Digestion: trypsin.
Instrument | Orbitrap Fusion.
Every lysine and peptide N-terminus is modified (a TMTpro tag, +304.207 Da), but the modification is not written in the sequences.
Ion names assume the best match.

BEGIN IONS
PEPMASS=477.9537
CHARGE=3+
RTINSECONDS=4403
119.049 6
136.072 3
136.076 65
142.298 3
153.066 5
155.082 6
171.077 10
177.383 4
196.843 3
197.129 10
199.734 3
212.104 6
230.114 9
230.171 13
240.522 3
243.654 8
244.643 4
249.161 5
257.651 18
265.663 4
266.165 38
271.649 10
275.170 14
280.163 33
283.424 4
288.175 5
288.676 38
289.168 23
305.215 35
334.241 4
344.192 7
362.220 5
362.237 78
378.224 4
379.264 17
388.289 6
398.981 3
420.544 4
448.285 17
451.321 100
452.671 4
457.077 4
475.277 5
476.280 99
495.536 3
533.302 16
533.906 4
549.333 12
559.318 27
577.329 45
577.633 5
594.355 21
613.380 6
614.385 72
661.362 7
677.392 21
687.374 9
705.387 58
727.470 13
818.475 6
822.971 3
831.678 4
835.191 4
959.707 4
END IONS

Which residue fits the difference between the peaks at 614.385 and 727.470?
The difference is 113.085, which corresponds to leucine or isoleucine (L/I), residue mass 113.084.

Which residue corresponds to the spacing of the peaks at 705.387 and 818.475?
For a gap of 113.088, the match is leucine or isoleucine (L/I), with residue mass 113.084.

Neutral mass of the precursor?
1430.839 Da, obtained as 3 × (m/z − 1.00728).

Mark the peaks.
m/z 451.32: y(1)
m/z 476.28: b(2)
m/z 362.24: b(1)
m/z 614.39: y(2)
m/z 136.08: Imm-Y
m/z 705.39: b(4)
m/z 577.33: b(3)
m/z 305.22: cleaved tag
m/z 559.32: b(3)-H2O
m/z 677.39: a(4)
m/z 448.29: a(2)
m/z 727.47: y(3)
m/z 549.33: a(3)
m/z 230.11: internal-TQ
m/z 687.37: b(4)-H2O
m/z 818.48: b(5)
m/z 212.10: internal-TQ-H2O
m/z 334.24: a(1)

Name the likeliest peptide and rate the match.
GNTQIYK, confident, 99%

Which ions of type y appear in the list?
y1, y2 and y3.

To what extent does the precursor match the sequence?
Expected m/z 477.9532; deviation +1.0 ppm.

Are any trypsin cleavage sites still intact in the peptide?
No missed sites.